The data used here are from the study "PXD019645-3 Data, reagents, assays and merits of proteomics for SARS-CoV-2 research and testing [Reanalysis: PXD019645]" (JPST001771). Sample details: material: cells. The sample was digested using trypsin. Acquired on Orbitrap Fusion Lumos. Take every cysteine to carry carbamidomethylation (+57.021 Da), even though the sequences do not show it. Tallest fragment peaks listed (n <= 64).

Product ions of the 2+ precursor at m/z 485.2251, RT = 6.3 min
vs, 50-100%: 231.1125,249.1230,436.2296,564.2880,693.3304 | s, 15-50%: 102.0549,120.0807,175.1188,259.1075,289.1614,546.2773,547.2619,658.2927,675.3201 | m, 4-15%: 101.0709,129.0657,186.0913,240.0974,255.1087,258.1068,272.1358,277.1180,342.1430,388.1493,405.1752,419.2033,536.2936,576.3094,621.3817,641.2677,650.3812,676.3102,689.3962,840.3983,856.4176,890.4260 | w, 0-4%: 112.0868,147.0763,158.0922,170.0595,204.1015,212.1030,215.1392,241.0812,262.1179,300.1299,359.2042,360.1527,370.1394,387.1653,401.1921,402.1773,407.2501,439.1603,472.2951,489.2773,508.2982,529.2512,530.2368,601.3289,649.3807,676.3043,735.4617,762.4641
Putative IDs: {"EFEQFNR": 0.99}
PTMs: none
Formula: C43H60N12O14
Calculated monoisotopic mass: 968.4352 Da
Precursor mass error: +0.5 ppm
Matched intensity: 67%
Cleavages seen: 6 of 6
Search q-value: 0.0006
Measured neutral mass: 968.436 Da
Peak assignments: imm(Q) at 101.0709, a1 at 102.0549, imm(R-NH3) at 112.0868, imm(F) at 120.0807, y1-NH3 at 158.0922, y1 at 175.1188, int(EQ-H2O) at 240.0974, a2 at 249.1230, int(EQ) at 258.1068, b2-H2O at 259.1075, int(FN) at 262.1179, y2-NH3 at 272.1358, b2 at 277.1180, y2 at 289.1614, int(FEQ-H2O) at 387.1653, b3-H2O at 388.1493, int(FEQ) at 405.1752, y3-NH3 at 419.2033, y3 at 436.2296, y4-H2O at 546.2773, y4-NH3 at 547.2619, y4 at 564.2880, y5-H2O at 675.3201, y5-NH3 at 676.3043, y5 at 693.3304, y6 at 840.3983